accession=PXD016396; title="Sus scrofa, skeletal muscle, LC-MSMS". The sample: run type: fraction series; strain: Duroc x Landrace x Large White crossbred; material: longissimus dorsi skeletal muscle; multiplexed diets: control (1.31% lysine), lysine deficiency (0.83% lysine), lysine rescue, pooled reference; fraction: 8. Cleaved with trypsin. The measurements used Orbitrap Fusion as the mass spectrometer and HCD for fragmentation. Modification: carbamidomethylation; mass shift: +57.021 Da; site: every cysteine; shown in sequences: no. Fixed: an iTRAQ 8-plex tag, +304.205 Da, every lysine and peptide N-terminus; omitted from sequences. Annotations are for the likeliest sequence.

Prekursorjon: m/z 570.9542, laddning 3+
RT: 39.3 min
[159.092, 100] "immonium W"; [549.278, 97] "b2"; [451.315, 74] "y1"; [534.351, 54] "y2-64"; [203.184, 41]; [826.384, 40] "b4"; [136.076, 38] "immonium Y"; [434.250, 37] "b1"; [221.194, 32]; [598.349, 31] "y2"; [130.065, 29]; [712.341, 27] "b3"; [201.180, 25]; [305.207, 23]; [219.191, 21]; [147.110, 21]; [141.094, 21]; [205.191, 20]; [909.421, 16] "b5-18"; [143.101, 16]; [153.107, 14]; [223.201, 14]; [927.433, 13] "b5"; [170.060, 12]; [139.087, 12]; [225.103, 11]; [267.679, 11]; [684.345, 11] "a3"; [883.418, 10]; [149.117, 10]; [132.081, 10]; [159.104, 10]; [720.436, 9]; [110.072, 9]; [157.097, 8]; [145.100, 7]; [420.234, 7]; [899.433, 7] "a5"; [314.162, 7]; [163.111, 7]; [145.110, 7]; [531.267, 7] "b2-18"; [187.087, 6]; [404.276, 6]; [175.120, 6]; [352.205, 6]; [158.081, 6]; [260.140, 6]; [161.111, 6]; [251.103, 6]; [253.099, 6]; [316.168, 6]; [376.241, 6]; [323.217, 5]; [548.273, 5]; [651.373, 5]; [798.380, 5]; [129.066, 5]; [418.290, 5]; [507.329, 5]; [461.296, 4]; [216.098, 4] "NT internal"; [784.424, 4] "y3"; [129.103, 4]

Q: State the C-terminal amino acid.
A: Lysine, written K.

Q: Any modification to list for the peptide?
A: Yes (oxidation on M7).

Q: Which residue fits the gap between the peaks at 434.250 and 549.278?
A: Between the peaks lies a gap of 115.028, matching aspartate (D), for which the residue mass is 115.027.

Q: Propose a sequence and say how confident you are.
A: EDYNTWM(ox)K
Posterior probability: 99%
Alternatives: none in contention